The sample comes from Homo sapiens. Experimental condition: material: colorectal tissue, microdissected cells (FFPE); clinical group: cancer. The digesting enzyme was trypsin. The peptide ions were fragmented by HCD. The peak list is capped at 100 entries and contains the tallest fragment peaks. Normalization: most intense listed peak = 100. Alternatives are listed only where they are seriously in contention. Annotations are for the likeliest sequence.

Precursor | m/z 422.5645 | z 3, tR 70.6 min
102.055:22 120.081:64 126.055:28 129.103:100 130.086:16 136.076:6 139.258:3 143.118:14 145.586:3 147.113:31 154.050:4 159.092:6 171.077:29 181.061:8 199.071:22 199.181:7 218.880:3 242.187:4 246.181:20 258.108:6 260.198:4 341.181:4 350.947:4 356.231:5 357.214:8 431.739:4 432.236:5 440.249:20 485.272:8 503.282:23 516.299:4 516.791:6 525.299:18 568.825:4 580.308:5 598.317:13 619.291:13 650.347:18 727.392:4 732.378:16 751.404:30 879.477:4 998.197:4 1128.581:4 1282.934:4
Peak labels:
a1: 102.06
F immonium: 120.08
y1-H2O: 129.10
y1-NH3: 130.09
y1: 147.11
b2-H2O: 199.07
int LK: 242.19
y2: 246.18
int EQ: 258.11
y3-H2O: 356.23
y3-NH3: 357.21
y7-NH3^2: 431.74
y7^2: 440.25
y4-H2O: 485.27
y4: 503.28
y9-H2O^2: 516.30
y9-NH3^2: 516.79
y9^2: 525.30
y10^2: 568.83
b6-H2O: 598.32
y5: 650.35
y6: 751.40
y7: 879.48
Assignment: ESGLKTFEQVK, probability 99%
Calculated monoisotopic mass: 1264.6663 Da
Error: +4.2 ppm
Share of listed intensity explained: 71%
Bond coverage: 8 of 10